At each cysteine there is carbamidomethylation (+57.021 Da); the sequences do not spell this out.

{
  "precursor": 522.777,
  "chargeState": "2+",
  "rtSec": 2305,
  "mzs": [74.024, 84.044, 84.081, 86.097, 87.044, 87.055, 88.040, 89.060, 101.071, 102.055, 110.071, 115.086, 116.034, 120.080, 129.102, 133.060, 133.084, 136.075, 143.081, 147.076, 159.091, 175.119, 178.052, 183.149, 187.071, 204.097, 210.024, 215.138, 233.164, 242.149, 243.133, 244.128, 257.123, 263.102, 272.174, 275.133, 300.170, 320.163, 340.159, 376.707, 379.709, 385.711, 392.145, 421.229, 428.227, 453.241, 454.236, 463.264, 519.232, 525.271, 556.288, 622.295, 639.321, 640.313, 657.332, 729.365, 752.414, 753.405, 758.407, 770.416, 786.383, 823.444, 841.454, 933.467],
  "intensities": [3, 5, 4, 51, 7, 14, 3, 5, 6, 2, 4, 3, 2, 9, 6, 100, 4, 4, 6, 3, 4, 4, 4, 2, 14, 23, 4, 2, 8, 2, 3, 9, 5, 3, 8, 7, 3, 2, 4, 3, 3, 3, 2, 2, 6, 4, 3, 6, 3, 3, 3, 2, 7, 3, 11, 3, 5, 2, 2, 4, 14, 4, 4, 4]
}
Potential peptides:
  WIQQTIAAN (confidence 0.99)
Modifications: none
Elemental formula: C47H73N13O14
Monoisotopic mass: 1043.5400 Da
Matched intensity: 64%
Backbone bonds with an ion: 7 of 8
Measured neutral mass: 1043.539 Da
Residues the ladder does not order: W1-I2
Peak identities: 133.060 = y1, 204.097 = y2, 275.133 = y3, 300.170 = b2, 428.227 = b3, 556.288 = b4, 657.332 = b5, 770.416 = b6, 841.454 = b7, 116.034 = y1-NH3, 187.071 = y2-NH3, 257.123 = y3-H2O, 639.321 = b5-H2O, 823.444 = b7-H2O, 272.174 = a2, 115.086 = int. AA-CO, 143.081 = int. AA, 215.138 = int. TI, 242.149 = int. IQ, 84.044 = immonium Q-NH3, 86.097 = immonium L/I, 87.055 = immonium N, 101.071 = immonium Q, 159.091 = immonium W

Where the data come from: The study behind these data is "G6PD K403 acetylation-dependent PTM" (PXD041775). The material is from Homo sapiens. Digested with trypsin. The mass spectrometer used was Q Exactive, with HCD as the fragmentation method.